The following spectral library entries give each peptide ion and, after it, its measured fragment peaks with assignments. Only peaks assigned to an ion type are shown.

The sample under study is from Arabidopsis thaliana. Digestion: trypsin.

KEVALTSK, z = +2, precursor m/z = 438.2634
747.422(100) y7
729.414(14) b7
618.384(78) y6
519.311(31) y5
448.278(12) y4
429.755(30) parent-NH3^2+
335.194(60) y3
300.156(9) internal EVA
258.144(8) b2
241.118(8) b2-NH3
240.134(24) b2-H2O
234.145(39) y2
229.118(6) internal EV
216.134(11) y2-H2O
171.112(4) internal VA
147.113(12) y1
Est. probability: 0.99

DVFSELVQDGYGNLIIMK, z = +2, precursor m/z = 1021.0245
1679.861(19) y15
1592.828(13) y14
1463.786(41) y13
1350.702(88) y12
1251.635(100) y11
1234.610(52) y11-NH3
1123.579(62) y10
1008.551(59) y9
951.522(10) y8
790.387(16) b7
788.470(30) y7
772.377(4) b7-H2O
691.326(44) b6
673.314(19) b6-H2O
663.332(8) a6
578.243(23) b5
560.233(44) b5-H2O
504.319(23) y4
477.234(10) internal FSEL
449.201(9) b4
431.187(12) b4-H2O
398.236(3) internal GNLI
391.236(38) y3
364.147(13) internal FSE
362.170(27) b3
346.137(16) internal FSE-H2O
341.215(3) internal LVQ
330.165(18) internal SEL
312.153(3) internal SEL-H2O
285.155(5) internal GNL
278.152(29) y2
260.142(3) y2-H2O
243.134(3) internal EL
235.107(9) internal FS
227.175(3) internal LI
215.102(24) b2
213.159(2) internal LV
207.112(2) internal FS-CO
187.107(21) a2
185.164(3) internal LV-CO
147.112(15) y1
Est. probability: 0.90

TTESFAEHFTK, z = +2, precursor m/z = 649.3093
1095.506(88) y9
1077.503(22) y9-H2O
966.465(100) y8
948.451(9) y8-H2O
879.433(45) y7
732.364(48) y6
661.327(19) y5
598.782(5) y10^2+
539.255(28) y9-H2O^2+
532.288(39) y4
485.214(11) internal FAEH
414.178(4) internal EHF
401.169(5) b4-H2O
395.227(20) y3
314.134(15) b3-H2O
248.161(15) y2
203.102(36) b2
185.092(55) b2-H2O
147.112(36) y1
Est. probability: 0.99

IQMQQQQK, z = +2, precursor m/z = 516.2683
918.444(11) y7
901.412(33) y7-NH3
790.386(100) y6
773.357(9) y6-NH3
659.341(14) y5
642.323(17) y5-NH3
531.286(17) y4
403.230(7) y3
388.164(5) internal QMQ
386.202(7) y3-NH3
385.219(6) y3-H2O
275.170(5) y2
260.106(4) internal QM
242.150(42) b2
225.122(6) b2-NH3
147.113(6) y1
Est. probability: 0.99

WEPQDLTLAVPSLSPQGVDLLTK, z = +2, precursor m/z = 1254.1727
1637.939(8) y16
1524.853(20) y15
1453.818(19) y14
1354.748(100) y13
1336.733(4) y13-H2O
1257.692(2) y12
1153.583(8) b10
1135.573(5) b10-H2O
1096.596(3) y21^2+
1057.585(7) y10
1054.512(7) b9
983.477(2) b8
970.552(14) y9
965.468(2) b8-H2O
870.397(2) b7
769.346(4) b6
745.435(3) y7
668.356(3) internal PQDLTL
589.349(2) y5
555.273(5) internal PQDLT
497.231(3) internal PQGVD
454.225(10) internal PQDL
426.231(3) internal LSPQ
382.206(1) internal PQGV
341.143(12) internal PQD
316.126(2) b2
226.117(4) internal PQ
Est. probability: 0.99

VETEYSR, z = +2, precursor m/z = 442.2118
784.353(34) y6
766.339(15) y6-H2O
655.307(100) y5
554.258(12) y4
425.215(21) y3
262.151(4) y2
245.124(3) y2-NH3
231.098(6) internal ET
229.119(12) b2
201.124(33) a2
175.120(15) y1
158.093(3) y1-NH3
Est. probability: 0.99